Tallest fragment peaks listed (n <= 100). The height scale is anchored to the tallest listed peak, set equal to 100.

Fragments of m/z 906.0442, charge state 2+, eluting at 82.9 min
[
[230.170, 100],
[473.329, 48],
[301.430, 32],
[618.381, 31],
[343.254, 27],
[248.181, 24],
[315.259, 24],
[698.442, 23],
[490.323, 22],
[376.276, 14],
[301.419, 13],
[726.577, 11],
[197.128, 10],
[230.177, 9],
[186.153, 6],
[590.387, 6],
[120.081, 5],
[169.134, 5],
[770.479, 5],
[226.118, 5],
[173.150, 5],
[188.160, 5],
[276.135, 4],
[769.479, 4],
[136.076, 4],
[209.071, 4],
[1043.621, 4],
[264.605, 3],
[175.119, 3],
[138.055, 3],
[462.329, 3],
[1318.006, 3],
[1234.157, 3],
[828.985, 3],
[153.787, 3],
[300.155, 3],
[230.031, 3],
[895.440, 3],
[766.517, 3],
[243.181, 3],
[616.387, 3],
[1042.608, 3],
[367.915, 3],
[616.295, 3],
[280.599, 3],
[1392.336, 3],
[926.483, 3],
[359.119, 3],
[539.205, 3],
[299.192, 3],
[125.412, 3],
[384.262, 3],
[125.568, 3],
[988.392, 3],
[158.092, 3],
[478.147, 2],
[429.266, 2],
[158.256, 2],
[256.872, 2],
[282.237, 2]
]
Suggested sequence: [TMT6plex]-IFQPVVEAPGAPK[TMT6plex]
Assignment confidence: almost certain, 99%
Modified residues: a TMT 6/10/11-plex tag on the N-terminus and a TMT 6/10/11-plex tag on K13; Elemental formula: C80[13C]8H141N17[15N]2O21; Monoisotopic mass: 1810.0759 Da; Mass error: -1.1 ppm; Taxon: Mus musculus; Measured neutral mass: 1810.074 Da; Residues whose order the peaks leave open: P4-E7, P9-A11
Assigned peaks:
120.081 imm F
226.118 internal APG
230.170 cleaved tag
300.155 internal VEA
315.259 a1
343.254 b1
376.276 y1
462.329 a2
473.329 y2
490.323 b2
590.387 a3
618.381 b3
698.442 y5
769.479 y6
1042.608 b7

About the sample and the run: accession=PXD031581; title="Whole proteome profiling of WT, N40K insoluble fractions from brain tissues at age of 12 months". Derived from Mus musculus. The sample: run type: fraction series; material: hippocampus; time: 12 months of age; extract: RIPA-insoluble fraction (8 M urea, 2% SDS); tmt mix: wild type and N40K transgenic; fraction: 25. Enzyme used for proteolysis: trypsin. The fragmentation method was HCD, and the measurements were made on Q Exactive HF.